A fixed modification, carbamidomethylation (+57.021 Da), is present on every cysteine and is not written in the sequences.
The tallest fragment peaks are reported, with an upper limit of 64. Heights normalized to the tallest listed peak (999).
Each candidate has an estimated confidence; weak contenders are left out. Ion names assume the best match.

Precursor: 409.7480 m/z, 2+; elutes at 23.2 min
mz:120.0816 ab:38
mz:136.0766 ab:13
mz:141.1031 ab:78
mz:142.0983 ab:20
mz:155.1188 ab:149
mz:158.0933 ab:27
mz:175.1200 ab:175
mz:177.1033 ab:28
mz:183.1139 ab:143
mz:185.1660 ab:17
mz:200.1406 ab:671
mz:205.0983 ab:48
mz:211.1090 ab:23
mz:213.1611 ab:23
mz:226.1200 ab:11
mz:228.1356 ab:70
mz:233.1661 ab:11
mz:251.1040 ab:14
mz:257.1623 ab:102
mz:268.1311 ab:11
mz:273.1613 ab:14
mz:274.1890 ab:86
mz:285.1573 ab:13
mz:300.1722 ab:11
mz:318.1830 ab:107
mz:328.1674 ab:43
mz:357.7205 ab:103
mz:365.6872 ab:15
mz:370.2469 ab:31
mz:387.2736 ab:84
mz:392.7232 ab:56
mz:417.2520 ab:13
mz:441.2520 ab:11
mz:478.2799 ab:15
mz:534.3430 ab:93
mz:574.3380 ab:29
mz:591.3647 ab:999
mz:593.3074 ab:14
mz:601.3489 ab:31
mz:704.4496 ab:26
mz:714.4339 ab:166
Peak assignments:
| m/z | ion |
|---|---|
| 175.12 | y1 |
| 274.19 | y2 |
| 387.27 | y3 |
| 534.34 | y4 |
| 591.36 | y5 |
| 704.45 | y6 |
| 228.14 | b2 |
| 285.16 | b3 |
| 158.09 | y1-NH3 |
| 370.25 | y3-NH3 |
| 574.34 | y5-NH3 |
| 211.11 | b2-NH3 |
| 268.13 | b3-NH3 |
| 200.14 | a2 |
| 257.16 | a3 |
| 177.10 | int GF-CO |
| 185.17 | int IV-CO |
| 205.10 | int GF |
| 213.16 | int IV |
| 318.18 | int IGF |
| 417.25 | int GFIV |
| 120.08 | imm(F) |
Candidate sequences:
* NIGFIVR (almost certain)
Modifications: none | Error: +0.5 ppm | Matched intensity: 75% | Bonds covered: 6 of 6 | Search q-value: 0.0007 | Source protein: Ribonuclease G (rne, Q1PY04) | Observed mass: 817.481 Da | Stretches of unproven order: none

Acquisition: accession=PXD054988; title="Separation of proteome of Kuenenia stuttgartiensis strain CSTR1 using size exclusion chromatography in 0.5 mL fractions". Sample source (organism): Candidatus Kuenenia stuttgartensis. The sample: run type: fraction series; strain: CSTR1; material: cell extract; extract: size exclusion fraction F4 (0.5 mL); fraction: F4. Proteins were subjected to digestion with trypsin. Fragmentation was carried out by HCD, with Orbitrap Fusion as the instrument.